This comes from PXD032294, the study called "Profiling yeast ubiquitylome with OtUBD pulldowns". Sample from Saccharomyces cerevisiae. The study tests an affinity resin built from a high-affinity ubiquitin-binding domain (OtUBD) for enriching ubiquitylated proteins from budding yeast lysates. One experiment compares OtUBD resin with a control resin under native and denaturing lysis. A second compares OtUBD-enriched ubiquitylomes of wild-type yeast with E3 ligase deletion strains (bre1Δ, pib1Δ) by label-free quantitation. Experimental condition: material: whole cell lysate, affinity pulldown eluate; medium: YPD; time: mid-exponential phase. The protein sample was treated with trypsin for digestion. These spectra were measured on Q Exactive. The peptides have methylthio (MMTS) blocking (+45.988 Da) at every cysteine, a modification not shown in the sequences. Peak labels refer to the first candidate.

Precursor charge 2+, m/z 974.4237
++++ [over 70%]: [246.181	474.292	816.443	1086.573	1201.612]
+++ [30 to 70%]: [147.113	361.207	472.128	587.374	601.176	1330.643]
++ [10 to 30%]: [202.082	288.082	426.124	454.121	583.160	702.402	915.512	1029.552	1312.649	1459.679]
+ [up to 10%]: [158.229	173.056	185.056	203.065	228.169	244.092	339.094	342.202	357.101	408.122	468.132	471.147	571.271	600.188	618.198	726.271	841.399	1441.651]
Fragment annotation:
ion	m/z
y2	246.181
y4	474.292
y11	1201.612
y7	816.443
y10	1086.573
y3	361.207
y12	1330.643
y5	587.374
y1	147.113
b5-NH3	472.128
b6-NH3	601.176
y8	915.512
y13	1459.679
y6	702.402
b3	288.082
y9	1029.552
internal SN	202.082
b6-H2O	600.188
b2	173.056
b4-H2O	357.101
b6	618.198
b5-H2O	471.147
internal DS-H2O	185.056
internal DS	203.065
internal DIL	342.202
internal NE	244.092
y2-H2O	228.169
Peptide: GDDSNEEDGNVNDILDVK
Certainty: confident, 99%
Could also be: nothing close
Elemental formula: C77H122N22O37
Precursor error: -0.7 ppm
Backbone bonds with an ion: 15 of 17
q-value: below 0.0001
Organism: Saccharomyces cerevisiae
Order not shown by the fragments: G1-D2, S4-N5